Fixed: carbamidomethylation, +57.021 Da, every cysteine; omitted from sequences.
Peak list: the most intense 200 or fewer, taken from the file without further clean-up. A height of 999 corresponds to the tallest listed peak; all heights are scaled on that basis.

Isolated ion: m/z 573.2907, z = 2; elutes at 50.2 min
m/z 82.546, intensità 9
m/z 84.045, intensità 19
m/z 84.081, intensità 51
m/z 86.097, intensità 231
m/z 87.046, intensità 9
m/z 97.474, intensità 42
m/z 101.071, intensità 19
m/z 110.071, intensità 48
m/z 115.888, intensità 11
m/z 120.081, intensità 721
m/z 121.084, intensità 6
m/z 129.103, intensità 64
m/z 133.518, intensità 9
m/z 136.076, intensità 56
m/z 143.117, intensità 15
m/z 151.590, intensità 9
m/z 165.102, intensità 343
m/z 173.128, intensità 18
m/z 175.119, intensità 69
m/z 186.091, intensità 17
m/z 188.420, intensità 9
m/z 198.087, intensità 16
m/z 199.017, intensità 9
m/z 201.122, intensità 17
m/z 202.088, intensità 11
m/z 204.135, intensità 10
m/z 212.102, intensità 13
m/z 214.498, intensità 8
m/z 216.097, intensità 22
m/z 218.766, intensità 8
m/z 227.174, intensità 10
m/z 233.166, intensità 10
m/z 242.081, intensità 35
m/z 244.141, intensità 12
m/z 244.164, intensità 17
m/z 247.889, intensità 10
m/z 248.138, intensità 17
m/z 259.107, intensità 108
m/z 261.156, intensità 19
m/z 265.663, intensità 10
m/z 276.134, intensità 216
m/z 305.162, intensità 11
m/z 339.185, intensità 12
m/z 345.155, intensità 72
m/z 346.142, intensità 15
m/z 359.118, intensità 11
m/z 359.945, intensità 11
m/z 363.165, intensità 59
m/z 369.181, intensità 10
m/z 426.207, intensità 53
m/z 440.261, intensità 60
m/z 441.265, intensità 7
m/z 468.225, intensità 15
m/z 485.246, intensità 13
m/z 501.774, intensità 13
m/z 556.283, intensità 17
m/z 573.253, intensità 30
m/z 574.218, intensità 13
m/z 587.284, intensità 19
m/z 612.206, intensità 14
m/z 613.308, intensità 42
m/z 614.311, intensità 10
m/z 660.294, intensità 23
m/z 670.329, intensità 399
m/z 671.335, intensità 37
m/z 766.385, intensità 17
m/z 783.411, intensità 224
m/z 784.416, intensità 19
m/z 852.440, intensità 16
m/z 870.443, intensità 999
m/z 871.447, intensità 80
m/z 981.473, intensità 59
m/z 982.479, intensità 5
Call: FQSLGGAFYR
Estimated probability: 0.99
Error: +0.3 ppm; Matched intensity: 77%; Backbone bonds with an ion: 7 of 9; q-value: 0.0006; Residues whose order the peaks leave open: F1-Q2, F8-Y9
What each peak is:
| m/z | ion |
|---|---|
| 175.119 | y1 |
| 485.246 | y3 |
| 556.283 | y4 |
| 613.308 | y5 |
| 670.329 | y6 |
| 783.411 | y7 |
| 870.443 | y8 |
| 276.134 | b2 |
| 363.165 | b3 |
| 468.225 | y3-NH3 |
| 766.385 | y7-NH3 |
| 852.440 | y8-H2O |
| 981.473 | y9-NH3 |
| 259.107 | b2-NH3 |
| 345.155 | b3-H2O |
| 346.142 | b3-NH3 |
| 248.138 | a2 |
| 173.128 | internal SL-CO |
| 198.087 | internal QS-H2O |
| 201.122 | internal SL |
| 216.097 | internal QS |
| 84.045 | imm(Q-NH3) |
| 86.097 | imm(L/I) |
| 101.071 | imm(Q) |
| 120.081 | imm(F) |
| 136.076 | imm(Y) |
| 121.084 | imm(F) iso1 |
| 614.311 | y5 iso1 |
| 671.335 | y6 iso1 |
| 784.416 | y7 iso1 |
| 871.447 | y8 iso1 |
| 982.479 | y9-NH3 iso1 |

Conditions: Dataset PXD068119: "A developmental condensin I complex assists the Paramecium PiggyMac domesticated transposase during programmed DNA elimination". Sampled organism(s): Paramecium tetraurelia. Protease used: trypsin. Source instrument: timsTOF Pro 2.